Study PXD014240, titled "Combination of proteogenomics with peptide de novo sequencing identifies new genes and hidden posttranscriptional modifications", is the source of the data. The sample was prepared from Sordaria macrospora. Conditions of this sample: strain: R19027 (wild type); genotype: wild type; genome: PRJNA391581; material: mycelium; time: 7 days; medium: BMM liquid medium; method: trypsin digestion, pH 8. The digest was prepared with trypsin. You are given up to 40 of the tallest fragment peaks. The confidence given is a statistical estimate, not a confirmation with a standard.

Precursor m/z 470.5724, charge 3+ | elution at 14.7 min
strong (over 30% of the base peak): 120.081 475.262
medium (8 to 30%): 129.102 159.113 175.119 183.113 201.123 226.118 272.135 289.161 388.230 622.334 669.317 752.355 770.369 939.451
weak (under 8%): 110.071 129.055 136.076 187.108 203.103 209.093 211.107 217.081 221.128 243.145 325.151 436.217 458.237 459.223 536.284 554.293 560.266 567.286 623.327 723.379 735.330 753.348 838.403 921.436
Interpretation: EVNKTDTFSVNR
Probability correct: 99%
Modifications: none | Molecular formula: C59H96N18O22 | Theoretical neutral mass: 1408.6947 Da | Precursor error: +0.5 ppm | Bond coverage: 8 of 11 | Protein: Cullin family profile domain-containing protein (SMACR_06684, A0A8S8ZKM8)
Peak assignments:
120.081: immonium F
159.113: internal SV-28
175.119: y1
187.108: internal SV
201.123: a2
211.107: b2-18
217.081: internal TD
243.145: internal NK
272.135: y2-17
289.161: y2
325.151: b3-18
388.230: y3
458.237: y4-17
459.223: b8-18^2
475.262: y4
554.293: b5-18
622.334: y5
669.317: b6-18
723.379: y6
770.369: b7-18
838.403: y7
921.436: y8-18
939.451: y8